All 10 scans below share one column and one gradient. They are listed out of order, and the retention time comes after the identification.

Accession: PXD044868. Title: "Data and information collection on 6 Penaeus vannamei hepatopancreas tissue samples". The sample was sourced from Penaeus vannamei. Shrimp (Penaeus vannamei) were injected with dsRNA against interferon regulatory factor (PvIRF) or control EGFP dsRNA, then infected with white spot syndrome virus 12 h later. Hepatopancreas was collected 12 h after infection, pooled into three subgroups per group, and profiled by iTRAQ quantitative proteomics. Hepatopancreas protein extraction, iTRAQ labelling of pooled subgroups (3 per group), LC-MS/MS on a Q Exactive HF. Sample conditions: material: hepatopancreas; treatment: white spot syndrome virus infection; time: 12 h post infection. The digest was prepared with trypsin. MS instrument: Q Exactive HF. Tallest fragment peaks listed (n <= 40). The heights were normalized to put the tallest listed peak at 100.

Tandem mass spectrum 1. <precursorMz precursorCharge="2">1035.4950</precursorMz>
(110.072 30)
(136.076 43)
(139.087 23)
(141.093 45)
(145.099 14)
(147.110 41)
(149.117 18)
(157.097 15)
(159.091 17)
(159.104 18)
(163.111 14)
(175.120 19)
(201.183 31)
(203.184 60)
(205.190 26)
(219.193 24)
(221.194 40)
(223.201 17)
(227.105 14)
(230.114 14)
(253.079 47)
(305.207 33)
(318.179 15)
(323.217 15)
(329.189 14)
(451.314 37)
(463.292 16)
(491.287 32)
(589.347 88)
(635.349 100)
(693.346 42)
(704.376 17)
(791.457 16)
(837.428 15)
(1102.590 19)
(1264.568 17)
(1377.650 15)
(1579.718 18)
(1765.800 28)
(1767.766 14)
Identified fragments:
mz,ion
175.120,y1
329.189,y3
589.347,y5
704.376,y6
1264.568,y11
1377.650,y12
1579.718,y14
491.287,b1
693.346,b3
463.292,a1
159.091,imm W
Rank 1: (+304.21)-WSDIAAEC(+57.02)EN(+0.98)FLGPR
Conf.: 0.99
Elution time: 52.2 minutes

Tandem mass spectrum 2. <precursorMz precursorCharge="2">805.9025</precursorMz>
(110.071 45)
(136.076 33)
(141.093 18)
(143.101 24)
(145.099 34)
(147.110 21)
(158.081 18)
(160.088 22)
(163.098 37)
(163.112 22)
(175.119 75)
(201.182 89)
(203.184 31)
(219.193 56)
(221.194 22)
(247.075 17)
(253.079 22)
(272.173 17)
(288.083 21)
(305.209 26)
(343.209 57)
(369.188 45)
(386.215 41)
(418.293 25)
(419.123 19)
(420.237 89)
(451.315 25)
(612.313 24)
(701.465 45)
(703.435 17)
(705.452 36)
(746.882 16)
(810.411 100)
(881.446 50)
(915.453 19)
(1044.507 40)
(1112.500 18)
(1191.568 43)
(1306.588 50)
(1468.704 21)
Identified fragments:
mz,ion
175.119,y1
272.173,y2
343.209,y3
612.313,y6
810.411,y8
881.446,y9
1044.507,y10
1191.568,y11
420.237,b1
136.076,imm Y
Rank 1: (+304.21)-DFYAPTPGDAPR
Conf.: 0.99
Elution time: 34.9 minutes

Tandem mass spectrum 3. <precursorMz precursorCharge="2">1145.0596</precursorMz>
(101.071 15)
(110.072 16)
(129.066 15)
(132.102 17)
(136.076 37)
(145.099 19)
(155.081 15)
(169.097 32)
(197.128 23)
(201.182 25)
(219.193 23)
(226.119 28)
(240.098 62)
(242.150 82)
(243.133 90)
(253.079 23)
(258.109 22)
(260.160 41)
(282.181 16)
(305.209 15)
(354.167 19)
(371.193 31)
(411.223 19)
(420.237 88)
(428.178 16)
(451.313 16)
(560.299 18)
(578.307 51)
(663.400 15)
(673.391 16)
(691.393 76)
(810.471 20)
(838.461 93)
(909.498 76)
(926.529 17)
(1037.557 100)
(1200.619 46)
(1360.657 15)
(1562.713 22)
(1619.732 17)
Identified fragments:
mz,ion
132.102,y1
260.160,y2
420.237,b1
578.307,b3
691.393,b4
838.461,b5
909.498,b6
1037.557,b7
1200.619,b8
1360.657,b9
1562.713,b11
1619.732,b12
242.150,y2-H2O
243.133,y2-NH3
371.193,y3-H2O
560.299,b3-H2O
663.400,a4
810.471,a5
155.081,int(GP)
169.097,int(PA)
226.119,int(GPA)
240.098,int(EQ-H2O)
258.109,int(EQ)
282.181,int(PAL)
411.223,int(PALE)
101.071,imm Q
136.076,imm Y
Rank 1: (+304.21)-DGTLFAQYC(+57.02)SDGPALEQL
Conf.: 0.99
Elution time: 54.0 minutes

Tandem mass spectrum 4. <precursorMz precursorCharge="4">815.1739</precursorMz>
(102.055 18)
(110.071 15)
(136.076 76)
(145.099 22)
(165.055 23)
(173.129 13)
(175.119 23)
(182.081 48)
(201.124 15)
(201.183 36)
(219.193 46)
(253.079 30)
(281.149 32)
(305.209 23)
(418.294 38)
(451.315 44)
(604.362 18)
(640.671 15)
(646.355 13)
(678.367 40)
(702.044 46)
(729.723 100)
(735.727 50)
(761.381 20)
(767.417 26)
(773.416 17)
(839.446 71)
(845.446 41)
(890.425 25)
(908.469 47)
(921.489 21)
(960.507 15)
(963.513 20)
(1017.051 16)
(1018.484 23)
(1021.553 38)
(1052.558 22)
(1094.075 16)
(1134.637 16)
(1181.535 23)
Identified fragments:
mz,ion
182.081,y1
281.149,y2
418.294,b1
604.362,b3
963.513,b6
960.507,b11++
640.671,b11+++
1017.051,b12++
678.367,b12+++
1052.558,b13++
702.044,b13+++
735.727,b14+++
773.416,b15+++
845.446,b17+++
921.489,b19+++
1094.075,b14-H2O++
173.129,int(SI-CO)
201.124,int(SI)
102.055,imm E
110.071,imm H
136.076,imm Y
Rank 1: (+304.21)-LADLMDEHK(+304.21)EELATIESIDSGAVY
Conf.: 0.99
Elution time: 54.7 minutes

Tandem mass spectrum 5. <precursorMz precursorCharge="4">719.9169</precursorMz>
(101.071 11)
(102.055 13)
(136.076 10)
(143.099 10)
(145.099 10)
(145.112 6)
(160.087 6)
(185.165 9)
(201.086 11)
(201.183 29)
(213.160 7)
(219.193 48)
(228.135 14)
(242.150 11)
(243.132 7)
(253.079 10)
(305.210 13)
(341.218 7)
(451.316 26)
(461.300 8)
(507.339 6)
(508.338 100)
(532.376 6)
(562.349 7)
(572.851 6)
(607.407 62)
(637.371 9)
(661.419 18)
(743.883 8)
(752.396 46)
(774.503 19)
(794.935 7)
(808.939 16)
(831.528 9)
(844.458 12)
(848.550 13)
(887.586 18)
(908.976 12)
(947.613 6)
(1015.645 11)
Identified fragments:
mz,ion
451.316,y1
508.338,y2
607.407,y3
848.550,y5
947.613,y6
532.376,b2
661.419,b3
774.503,b4
887.586,b5
1015.645,b6
572.851,b7++
637.371,b8++
752.396,b10++
808.939,b11++
844.458,b12++
908.976,b13++
831.528,y5-NH3
743.883,b10-NH3++
185.165,int(IV-CO)
201.086,int(AE)
213.160,int(IV)
228.135,int(VQ)
242.150,int(LQ)
243.132,int(EI)
341.218,int(IVQ)
562.349,int(K(+304.21)E)
101.071,imm Q
102.055,imm E
305.210,whole tag
Rank 1: VK(+304.21)EILQEEDDLAEIVQLVGK(+304.21)
Conf.: 0.99
Elution time: 55.3 minutes

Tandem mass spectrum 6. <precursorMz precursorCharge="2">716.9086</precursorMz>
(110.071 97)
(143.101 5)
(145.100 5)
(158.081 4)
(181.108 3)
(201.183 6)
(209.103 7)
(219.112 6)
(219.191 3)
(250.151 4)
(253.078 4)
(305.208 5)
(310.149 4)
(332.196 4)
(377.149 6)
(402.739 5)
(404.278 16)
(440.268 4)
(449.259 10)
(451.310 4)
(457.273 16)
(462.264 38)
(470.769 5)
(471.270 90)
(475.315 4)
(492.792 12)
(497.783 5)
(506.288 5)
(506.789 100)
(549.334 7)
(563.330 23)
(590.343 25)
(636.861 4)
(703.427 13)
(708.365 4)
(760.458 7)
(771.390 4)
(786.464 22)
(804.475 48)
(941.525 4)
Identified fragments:
mz,ion
404.278,b1
475.315,b2
590.343,b3
703.427,b4
804.475,b5
941.525,b6
471.270,b6++
506.789,b7++
563.330,b8++
636.861,b9++
786.464,b5-H2O
462.264,b6-H2O++
497.783,b7-H2O++
181.108,int(HA-CO)
209.103,int(HA)
219.112,int(FA)
310.149,int(THA)
332.196,int(ALF)
110.071,imm H
Rank 1: (+304.21)-VADITHALFAA
Conf.: 0.99
Elution time: 55.2 minutes

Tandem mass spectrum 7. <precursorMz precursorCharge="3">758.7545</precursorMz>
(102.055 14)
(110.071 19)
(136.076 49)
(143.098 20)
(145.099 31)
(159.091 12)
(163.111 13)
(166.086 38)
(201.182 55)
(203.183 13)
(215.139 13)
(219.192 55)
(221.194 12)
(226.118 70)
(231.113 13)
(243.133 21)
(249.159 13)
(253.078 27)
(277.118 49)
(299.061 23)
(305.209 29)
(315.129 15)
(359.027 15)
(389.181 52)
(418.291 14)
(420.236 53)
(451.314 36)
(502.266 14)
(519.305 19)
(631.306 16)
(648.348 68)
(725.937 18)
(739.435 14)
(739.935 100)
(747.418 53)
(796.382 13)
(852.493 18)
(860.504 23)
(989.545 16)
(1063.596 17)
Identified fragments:
mz,ion
166.086,y1
796.382,y6
420.236,b1
519.305,b2
648.348,b3
747.418,b4
860.504,b5
989.545,b6
739.935,b8++
852.493,b10++
277.118,y2-H2O
215.139,int(LE-CO)
226.118,int(PQ)
243.133,int(LE)
389.181,int(PQY)
502.266,int(PQYL)
631.306,int(PQYLE)
102.055,imm E
136.076,imm Y
305.209,whole tag
Rank 1: (+304.21)-DVEVLEGK(+304.21)PQYLEF
Conf.: 0.99
Elution time: 51.6 minutes

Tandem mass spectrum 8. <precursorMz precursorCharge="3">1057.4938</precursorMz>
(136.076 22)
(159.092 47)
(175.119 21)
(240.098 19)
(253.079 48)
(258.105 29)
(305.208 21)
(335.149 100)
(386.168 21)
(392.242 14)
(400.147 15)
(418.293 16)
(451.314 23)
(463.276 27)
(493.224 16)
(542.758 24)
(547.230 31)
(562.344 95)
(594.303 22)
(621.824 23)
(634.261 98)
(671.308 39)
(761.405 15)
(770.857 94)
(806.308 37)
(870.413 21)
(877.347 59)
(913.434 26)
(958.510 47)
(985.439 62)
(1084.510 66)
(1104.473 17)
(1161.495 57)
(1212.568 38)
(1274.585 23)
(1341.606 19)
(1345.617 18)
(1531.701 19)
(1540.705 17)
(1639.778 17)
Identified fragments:
mz,ion
175.119,y1
335.149,y2
547.230,y4
634.261,y5
806.308,y7
877.347,y8
1104.473,y10
1161.495,y11
1274.585,y12
1345.617,y13
1531.701,y14
392.242,b1
594.303,b3
870.413,b5
985.439,b6
1084.510,b7
1212.568,b8
1341.606,b9
1540.705,b11
1639.778,b12
386.168,int(QEQ)
159.092,imm W
Rank 1: (+304.21)-SSDFEDVQEQAVWALGNIAGDSPDC(+57.02)R
Conf.: 0.99
Elution time: 55.3 minutes

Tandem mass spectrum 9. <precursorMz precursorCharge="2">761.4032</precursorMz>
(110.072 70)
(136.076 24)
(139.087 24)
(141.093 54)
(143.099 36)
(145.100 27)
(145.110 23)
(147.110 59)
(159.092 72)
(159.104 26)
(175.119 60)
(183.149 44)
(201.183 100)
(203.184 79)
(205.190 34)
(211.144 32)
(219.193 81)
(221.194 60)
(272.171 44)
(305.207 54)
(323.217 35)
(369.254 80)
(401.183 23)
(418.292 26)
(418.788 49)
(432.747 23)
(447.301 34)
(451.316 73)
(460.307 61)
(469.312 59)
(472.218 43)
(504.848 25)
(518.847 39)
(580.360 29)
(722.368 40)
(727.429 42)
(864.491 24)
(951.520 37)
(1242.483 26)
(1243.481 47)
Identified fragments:
mz,ion
451.316,y1
580.360,y2
727.429,y3
864.491,y4
951.520,y5
401.183,b3
472.218,b4
110.072,imm H
159.092,imm W
Rank 1: VDWAVSHFEK(+304.21)
Conf.: 0.99
Elution time: 35.3 minutes

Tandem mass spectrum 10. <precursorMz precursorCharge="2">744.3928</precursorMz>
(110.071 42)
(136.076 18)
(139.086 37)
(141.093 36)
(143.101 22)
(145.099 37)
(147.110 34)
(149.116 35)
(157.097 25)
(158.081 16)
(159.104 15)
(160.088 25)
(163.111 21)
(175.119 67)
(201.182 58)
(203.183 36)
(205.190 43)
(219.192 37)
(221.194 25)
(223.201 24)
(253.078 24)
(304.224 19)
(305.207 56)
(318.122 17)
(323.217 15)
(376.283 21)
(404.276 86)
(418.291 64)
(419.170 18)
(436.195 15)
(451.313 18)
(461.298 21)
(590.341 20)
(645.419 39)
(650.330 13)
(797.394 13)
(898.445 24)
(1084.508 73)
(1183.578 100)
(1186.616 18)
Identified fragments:
mz,ion
175.119,y1
436.195,y3
650.330,y5
797.394,y6
898.445,y7
1084.508,y9
404.276,b1
461.298,b2
590.341,b3
318.122,y2-NH3
419.170,y3-NH3
376.283,a1
Rank 1: (+304.21)-VGETFTITC(+57.02)R
Conf.: 0.99
Elution time: 37.4 minutes